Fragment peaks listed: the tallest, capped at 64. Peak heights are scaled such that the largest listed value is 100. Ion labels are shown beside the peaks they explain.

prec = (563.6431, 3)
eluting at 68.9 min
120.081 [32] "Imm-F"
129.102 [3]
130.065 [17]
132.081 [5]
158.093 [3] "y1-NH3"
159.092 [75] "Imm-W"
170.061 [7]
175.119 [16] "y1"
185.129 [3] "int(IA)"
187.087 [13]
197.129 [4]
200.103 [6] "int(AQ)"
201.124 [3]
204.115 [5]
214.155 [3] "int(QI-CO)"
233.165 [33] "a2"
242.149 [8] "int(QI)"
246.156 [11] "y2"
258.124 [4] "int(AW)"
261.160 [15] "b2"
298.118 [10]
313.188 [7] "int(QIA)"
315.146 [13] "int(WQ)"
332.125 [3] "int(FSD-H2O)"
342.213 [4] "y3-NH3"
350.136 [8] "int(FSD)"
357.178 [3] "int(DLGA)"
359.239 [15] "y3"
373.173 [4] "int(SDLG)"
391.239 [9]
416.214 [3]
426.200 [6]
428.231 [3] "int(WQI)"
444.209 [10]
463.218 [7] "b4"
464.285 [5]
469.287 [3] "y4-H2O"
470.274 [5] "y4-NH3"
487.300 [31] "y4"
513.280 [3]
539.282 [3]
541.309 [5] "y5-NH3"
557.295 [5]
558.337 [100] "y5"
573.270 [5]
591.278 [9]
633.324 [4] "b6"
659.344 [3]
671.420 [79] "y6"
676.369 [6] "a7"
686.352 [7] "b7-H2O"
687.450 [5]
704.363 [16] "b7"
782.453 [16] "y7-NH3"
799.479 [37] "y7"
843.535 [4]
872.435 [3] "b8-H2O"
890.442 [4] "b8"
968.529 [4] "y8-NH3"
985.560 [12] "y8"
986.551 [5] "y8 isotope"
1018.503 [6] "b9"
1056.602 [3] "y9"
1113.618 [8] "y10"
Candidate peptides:
#1 IFSDLGAWQIAQLAR, probability 99%
PTMs: none | Formula: C78H121N21O21 | Matched intensity: 82% | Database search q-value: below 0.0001 | Neutral mass: 1687.907 Da | Order not fixed by the main ion series: I1-F2, S3-D4

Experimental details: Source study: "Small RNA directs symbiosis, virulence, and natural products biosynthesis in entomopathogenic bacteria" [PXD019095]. Organism(s): Photorhabdus laumondii. Protease for the digest: trypsin. Instrument = Q Exactive.